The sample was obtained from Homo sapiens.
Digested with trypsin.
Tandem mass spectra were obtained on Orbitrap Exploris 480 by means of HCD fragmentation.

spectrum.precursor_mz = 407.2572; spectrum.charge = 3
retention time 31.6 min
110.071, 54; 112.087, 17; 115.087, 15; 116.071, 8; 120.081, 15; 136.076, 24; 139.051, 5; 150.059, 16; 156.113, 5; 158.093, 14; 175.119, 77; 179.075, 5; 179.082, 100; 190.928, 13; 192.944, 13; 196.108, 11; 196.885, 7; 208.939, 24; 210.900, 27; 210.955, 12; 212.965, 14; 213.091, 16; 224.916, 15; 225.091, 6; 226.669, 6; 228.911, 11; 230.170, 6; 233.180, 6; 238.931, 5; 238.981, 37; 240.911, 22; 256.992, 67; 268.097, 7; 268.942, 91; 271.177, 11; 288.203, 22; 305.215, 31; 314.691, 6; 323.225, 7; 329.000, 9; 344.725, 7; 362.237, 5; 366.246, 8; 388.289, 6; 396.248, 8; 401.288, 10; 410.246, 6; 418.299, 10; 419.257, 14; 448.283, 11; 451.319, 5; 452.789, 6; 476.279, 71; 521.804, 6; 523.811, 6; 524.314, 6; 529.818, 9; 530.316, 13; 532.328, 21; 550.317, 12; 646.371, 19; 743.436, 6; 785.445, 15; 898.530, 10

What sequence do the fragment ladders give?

A precursor at m/z 407.2572 with charge 3+ means a neutral mass of 1218.750 Da.

Series: y; read from: C-terminus; start: water plus a proton (19.018):
y1 175.119: +156.101 = R
y2 288.203: +113.084 = L/I
y3 401.288: +113.085 = L/I
y4 532.328: +131.040 = M
y5 646.371: +114.043 = N
Mass difference, last y ion to MH+: 573.39 = a gap (could be L/I + R, after taking off the terminal +304.21, in either order)

These steps get as far as [gap 573.39]NMLLR, leaving the gaps open. Leu and Ile weigh the same, so both are written L.

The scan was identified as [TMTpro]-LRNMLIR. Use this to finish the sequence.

573.39: [TMTpro]-LR, 573.392 by calculation
Peptide mass: 1218.756 Da (calculated).

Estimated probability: 0.99
Peaks accounted for: immonium R-NH3 112.087 | y1-NH3 158.093 | y1 175.119 | y2-NH3 271.177 | y2 288.203 | cleaved tag 305.215 | b3++ 344.725 | y3 401.288 | b4++ 410.246 | b1 418.299 | y4 532.328 | y5 646.371 | y6-NH3 785.445